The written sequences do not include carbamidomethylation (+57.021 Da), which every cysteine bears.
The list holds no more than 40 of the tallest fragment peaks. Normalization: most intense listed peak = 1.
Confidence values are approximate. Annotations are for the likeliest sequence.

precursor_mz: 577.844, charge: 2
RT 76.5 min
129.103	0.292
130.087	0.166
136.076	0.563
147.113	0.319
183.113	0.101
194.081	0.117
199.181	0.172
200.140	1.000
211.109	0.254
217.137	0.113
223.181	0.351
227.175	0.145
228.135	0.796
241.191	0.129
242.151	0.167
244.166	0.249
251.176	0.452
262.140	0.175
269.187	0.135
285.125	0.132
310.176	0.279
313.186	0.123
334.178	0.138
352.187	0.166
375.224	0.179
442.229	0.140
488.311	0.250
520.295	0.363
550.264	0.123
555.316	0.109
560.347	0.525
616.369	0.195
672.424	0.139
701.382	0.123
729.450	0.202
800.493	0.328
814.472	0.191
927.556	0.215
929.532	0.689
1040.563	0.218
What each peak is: 200.140 [a2], 228.135 [b2], 147.113 [y1], 129.103 [y1-H2O], 211.109 [b2-NH3], 244.166 [y2], 927.556 [y8], 814.472 [y7], 130.087 [y1-NH3], 701.382 [y6], 555.316 [y5-NH3]
Putative peptide: NIILESQLPK
Chance of being right: 0.99
Modified residues: none
Calculated monoisotopic mass: 1153.6707 Da
Source protein: KETTIN (Bmkettin, Q8T103)
Protein positions: 3519-3528
Protein's organism: Bombyx mori
Precursor neutral mass: 1153.673 Da
Stretches of unproven order: N1-I2, E5-L8
Likely co-fragmented peptide: VQEALQLLDK, charge 2, m/z 578.83; its peaks: 262.140 [y2], 375.224 [y3], 488.311 [y4], 616.369 [y5], 729.450 [y6], 800.493 [y7], 929.532 [y8]

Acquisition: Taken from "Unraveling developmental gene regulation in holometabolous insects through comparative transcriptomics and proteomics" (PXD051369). Sample species: Bombyx mori. Recorded for this sample: material: whole animal; time: pupa, day 3 post-pupation; stage: pupa. The proteins underwent trypsin digestion. The mass spectrometer used was Orbitrap Exploris 480, with HCD as the fragmentation method.